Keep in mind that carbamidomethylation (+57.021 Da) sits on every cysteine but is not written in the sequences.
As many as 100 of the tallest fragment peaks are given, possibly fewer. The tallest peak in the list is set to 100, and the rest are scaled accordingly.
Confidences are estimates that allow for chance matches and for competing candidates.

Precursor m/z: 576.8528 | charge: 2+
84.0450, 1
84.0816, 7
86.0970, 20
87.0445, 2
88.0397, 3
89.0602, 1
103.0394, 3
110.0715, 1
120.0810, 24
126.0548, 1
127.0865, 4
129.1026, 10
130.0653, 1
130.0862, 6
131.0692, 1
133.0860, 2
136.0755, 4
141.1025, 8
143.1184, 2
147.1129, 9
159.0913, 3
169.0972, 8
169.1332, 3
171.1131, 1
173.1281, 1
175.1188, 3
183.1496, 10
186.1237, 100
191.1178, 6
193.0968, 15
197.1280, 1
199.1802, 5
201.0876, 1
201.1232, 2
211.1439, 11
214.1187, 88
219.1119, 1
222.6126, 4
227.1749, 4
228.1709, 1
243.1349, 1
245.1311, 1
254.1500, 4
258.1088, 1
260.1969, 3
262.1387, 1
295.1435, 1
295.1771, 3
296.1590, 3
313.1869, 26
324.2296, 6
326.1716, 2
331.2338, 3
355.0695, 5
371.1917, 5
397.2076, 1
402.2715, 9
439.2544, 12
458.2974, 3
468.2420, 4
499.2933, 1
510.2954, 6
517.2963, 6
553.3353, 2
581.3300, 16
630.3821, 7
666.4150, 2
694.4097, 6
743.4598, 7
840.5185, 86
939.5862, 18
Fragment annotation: 147.1129 y1+, 260.1969 y2+, 331.2338 y3+, 402.2715 y4+, 517.2963 y5+, 630.3821 y6+, 743.4598 y7+, 840.5185 y8+, 939.5862 y9+, 214.1187 b2+, 313.1869 b3+, 129.1026 y1-H2O+, 130.0862 y1-NH3+, 295.1771 b3-H2O+, 296.1590 b3-NH3+, 186.1237 a2+, 169.1332 internal VP-CO, 183.1496 internal PL-CO, 197.1280 internal VP, 199.1802 internal LL-CO, 211.1439 internal PL, 227.1749 internal LL, 258.1088 internal DAA, 324.2296 internal PLL, 371.1917 internal LDAA, 439.2544 internal PLLD, 510.2954 internal PLLDA, 581.3300 internal PLLDAA, 84.0816 immonium K-NH3, 86.0970 immonium L/I, 88.0397 immonium D
Candidates, best first:
  NVVPLLDAALK | high, 99%
Theoretical neutral mass: 1151.6914 Da | Matched intensity: 79% | Bond coverage: 9 of 10 | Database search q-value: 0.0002 | Observed mass: 1151.691 Da | Order not fixed by the main ion series: N1-V2

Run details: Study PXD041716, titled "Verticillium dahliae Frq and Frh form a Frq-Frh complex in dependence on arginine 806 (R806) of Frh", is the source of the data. The sample derives from Verticillium dahliae JR2. Conditions of this sample: strain: JR2; material: mycelium; medium: simulated xylem medium; time: 2 days; extract: GFP pull-down eluate. The protease here was trypsin. Analysis was carried out on Q Exactive HF. Fragment peaks have been charge-reduced to 1+ wherever their charge could be determined.